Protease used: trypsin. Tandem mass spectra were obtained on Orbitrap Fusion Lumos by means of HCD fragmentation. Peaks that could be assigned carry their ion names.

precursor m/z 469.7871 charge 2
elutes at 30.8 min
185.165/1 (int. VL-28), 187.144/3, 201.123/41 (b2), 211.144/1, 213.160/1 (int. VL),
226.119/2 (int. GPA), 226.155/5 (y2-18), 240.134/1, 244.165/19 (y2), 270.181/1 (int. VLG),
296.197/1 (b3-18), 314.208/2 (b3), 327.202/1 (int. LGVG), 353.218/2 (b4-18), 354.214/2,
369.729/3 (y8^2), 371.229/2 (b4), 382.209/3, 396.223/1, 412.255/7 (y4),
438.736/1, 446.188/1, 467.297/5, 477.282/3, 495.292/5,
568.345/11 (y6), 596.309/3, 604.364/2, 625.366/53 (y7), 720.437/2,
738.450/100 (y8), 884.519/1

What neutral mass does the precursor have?
From (m/z − 1.00728) × 2 we get 937.560 Da.

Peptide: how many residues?
The peptide has 10 residues.

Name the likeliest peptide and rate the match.
1) TVLGVGPAPK: 0.99

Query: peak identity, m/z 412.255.
m/z 412.255 is labelled y4, which refers to the last 4 residues (PAPK), charge 1+.